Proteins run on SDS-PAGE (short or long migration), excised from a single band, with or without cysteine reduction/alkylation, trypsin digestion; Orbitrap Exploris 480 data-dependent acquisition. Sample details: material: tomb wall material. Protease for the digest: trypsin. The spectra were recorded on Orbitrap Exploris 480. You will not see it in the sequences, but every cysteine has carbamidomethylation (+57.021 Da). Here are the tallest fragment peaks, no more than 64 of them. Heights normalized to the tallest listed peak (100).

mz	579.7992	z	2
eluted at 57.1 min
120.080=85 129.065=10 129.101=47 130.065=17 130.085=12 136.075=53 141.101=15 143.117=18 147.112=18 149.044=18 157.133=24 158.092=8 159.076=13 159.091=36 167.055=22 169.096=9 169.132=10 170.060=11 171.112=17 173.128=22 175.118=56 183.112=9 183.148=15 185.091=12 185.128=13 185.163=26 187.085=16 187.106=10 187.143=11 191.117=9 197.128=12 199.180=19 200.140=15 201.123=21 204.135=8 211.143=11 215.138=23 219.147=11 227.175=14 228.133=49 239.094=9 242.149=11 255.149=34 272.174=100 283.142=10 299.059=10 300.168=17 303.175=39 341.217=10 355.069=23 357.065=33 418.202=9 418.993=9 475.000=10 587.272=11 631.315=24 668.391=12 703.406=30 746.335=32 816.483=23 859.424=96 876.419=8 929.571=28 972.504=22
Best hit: WILDNVDGAR (prob. 0.98)
Explained intensity: 31%
Cleavages seen: 7 of 9
Precursor neutral mass: 1157.584 Da
Residues whose order the peaks leave open: N5-V6, G8-A9
Explained peaks:
mz,ion
158.09,y(1)-NH3
159.09,imm(W)
175.12,y(1)
272.17,a(2)
300.17,b(2)
303.18,y(3)
418.20,y(4)
631.32,y(6)
746.34,y(7)
859.42,y(8)
972.50,y(9)